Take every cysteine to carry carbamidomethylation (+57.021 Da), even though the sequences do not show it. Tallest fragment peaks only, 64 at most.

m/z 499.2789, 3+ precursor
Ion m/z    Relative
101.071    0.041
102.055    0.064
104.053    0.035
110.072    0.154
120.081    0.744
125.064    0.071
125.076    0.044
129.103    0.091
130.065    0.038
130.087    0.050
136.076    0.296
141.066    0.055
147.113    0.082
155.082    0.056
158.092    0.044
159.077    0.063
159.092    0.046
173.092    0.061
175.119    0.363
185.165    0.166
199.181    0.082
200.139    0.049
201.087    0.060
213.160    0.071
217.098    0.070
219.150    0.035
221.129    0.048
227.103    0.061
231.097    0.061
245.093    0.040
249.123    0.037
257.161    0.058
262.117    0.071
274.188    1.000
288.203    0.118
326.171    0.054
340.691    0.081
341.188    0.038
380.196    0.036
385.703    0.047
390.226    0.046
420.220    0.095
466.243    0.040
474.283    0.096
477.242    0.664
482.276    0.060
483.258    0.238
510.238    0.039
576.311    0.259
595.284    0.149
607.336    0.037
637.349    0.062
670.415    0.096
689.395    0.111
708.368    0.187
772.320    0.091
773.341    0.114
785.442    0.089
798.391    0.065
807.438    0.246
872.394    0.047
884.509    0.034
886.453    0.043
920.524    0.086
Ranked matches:
  TQIHDIVLVGGSTR	very strong, 99%
Chemical formula: C64H110N20O21
Monoisotopic mass: 1494.8154 Da
Precursor error: -0.4 ppm
Intensity explained: 32%
Bonds covered: 7 of 13
Observed mass: 1494.815 Da
Fragment assignments:
* 101.071 = Q immonium
* 110.072 = H immonium
* 158.092 = y1-NH3
* 175.119 = y1
* 326.171 = b3-NH3
* 420.220 = y4
* 477.242 = y5
* 576.311 = y6
* 595.284 = b5
* 689.395 = y7
* 708.368 = b6
* 807.438 = b7
* 920.524 = b8

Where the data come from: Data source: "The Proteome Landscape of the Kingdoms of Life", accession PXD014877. Protease used: trypsin. Data were collected with HCD fragmentation on Q Exactive.